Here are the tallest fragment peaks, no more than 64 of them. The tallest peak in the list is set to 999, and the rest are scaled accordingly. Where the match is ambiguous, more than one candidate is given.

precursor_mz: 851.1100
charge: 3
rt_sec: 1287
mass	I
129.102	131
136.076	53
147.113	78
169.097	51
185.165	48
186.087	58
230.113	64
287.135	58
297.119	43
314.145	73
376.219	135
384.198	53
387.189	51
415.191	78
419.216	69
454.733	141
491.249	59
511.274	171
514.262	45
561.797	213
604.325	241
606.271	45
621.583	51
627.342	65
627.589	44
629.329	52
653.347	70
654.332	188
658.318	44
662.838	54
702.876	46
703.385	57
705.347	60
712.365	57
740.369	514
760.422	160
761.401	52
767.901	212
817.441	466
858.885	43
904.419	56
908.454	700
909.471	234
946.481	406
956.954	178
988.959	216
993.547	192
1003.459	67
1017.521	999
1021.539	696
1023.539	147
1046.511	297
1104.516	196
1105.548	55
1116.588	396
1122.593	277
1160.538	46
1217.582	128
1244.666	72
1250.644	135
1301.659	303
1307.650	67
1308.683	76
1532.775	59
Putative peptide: [Carbamyl]-SPRPTSAPAITQGQVAEGGVLDASAK (99%)
Calculated monoisotopic mass: 2550.3038 Da
Intensity explained: 73%
Bond coverage: 17 of 25
Taxon: Homo sapiens
Observed mass: 2550.308 Da
Interpreted peaks:
1017.521 → y11
908.454 → b9
1021.539 → b10
740.369 → b7
817.441 → y9
946.481 → y10
1116.588 → y12
1301.659 → y14
1122.593 → b11
604.325 → y6
561.797 → b11^2
767.901 → b15^2
993.547 → a10
654.332 → b13^2
511.274 → b10^2
760.422 → y8
454.733 → b9^2
376.219 → y4
1250.644 → b12
129.102 → y1-18
147.113 → y1
415.191 → internal TQGQ
314.145 → internal QGQ
419.216 → b8^2
230.113 → internal TQ
491.249 → y5
186.087 → internal QG
287.135 → internal TQG
1105.548 → b11-17
384.198 → b3
387.189 → internal LDAS
169.097 → internal AP

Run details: The sample is from Homo sapiens. Sample conditions: run type: fraction series; strain: HEK293; material: cells; fraction: 08. Cleavage enzyme: trypsin. MS/MS fragmentation: HCD.